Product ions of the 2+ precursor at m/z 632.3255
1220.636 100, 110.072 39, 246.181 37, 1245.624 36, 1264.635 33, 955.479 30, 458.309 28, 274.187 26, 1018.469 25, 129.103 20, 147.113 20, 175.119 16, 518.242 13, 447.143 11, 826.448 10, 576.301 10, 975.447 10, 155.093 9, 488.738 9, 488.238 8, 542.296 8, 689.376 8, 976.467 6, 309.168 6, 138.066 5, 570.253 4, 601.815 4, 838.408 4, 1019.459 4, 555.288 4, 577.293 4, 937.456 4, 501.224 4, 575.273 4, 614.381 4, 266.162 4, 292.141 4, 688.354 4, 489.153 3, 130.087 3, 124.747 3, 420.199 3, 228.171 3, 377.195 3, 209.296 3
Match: HK[Carbamyl]EHLGTGDVK (70%) / [Carbamyl]-HKEHLGTGDVK (15%)
Localization is not certain.
Measured neutral mass: 1262.636 Da
Peaks accounted for for the first candidate: 147.113: y1, 246.181: y2, 576.301: y6, 689.376: y7, 826.448: y8, 955.479: y9, 309.168: b2, 575.273: b4, 688.354: b5, 1018.469: b9, 129.103: y1-H2O, 130.087: y1-NH3, 228.171: y2-H2O, 555.288: y10-NH3^2, 292.141: b2-NH3, 420.199: b3-H2O, 501.224: b9-NH3^2, 110.072: imm H

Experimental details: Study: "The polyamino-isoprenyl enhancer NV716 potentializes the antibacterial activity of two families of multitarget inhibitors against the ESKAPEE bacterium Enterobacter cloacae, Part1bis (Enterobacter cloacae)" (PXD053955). Origin (species): Enterobacter cloacae. Protein digestion was performed with trypsin. The measurements were made on Q Exactive Plus. Processing: isotope clusters collapsed and converted to charge 1; other peaks left as measured.